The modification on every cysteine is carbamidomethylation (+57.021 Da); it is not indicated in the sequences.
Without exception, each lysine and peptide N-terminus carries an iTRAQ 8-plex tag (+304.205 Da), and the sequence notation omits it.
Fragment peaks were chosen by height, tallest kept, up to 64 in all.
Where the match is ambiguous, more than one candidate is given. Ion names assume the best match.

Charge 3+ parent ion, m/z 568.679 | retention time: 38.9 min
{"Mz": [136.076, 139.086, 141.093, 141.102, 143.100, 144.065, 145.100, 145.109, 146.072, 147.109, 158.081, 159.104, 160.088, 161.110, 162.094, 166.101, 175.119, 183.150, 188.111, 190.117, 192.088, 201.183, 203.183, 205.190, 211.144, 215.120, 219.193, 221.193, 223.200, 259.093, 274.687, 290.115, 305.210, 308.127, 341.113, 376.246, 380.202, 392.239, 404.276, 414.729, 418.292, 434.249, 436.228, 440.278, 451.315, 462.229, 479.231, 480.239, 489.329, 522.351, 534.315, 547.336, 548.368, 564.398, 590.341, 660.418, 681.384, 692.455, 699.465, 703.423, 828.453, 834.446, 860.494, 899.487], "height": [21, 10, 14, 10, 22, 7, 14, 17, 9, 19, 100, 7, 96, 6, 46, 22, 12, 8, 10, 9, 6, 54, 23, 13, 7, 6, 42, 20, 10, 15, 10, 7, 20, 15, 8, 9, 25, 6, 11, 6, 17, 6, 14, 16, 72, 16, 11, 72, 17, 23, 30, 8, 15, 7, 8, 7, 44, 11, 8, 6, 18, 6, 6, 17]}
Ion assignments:
* 451.315 = y1 +K
* 522.351 = y2 +A
* 692.455 = y4 +GL
* 392.239 = b1 +S
* 534.315 = b3 +AA
* 681.384 = b4 +F
* 828.453 = b5 +F
* 899.487 = b6 +A
* 305.210 = cleaved tag
Putative IDs:
  SAAFFALGLAK 0.99
PTMs: only the fixed ones | Chemical formula: C67[13C]14H130N18[15N]2O19 | Theoretical neutral mass: 1703.0232 Da | Bonds covered: 8 of 10 | From protein: 2-succinyl-5-enolpyruvyl-6-hydroxy-3-cyclohexene-1-carboxylate synthase (menD, B0JII8) | Order not fixed by the main ion series: G8-L9

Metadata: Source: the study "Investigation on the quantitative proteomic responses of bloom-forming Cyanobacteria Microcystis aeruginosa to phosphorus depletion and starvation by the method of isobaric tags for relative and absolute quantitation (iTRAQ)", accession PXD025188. Species: Microcystis aeruginosa. Conditions of this sample: strain: FACHB-905; material: cells; medium: BG-11 with varied phosphorus; time: 7 days; mixed conditions: phosphorus 5.4 mg/L (2 replicates), 0.054 mg/L (3 replicates), 0 mg/L (3 replicates); fraction: SCX fraction 5. The protease here was trypsin. The peptide ions were fragmented by HCD; the mass spectrometer was Q Exactive HF.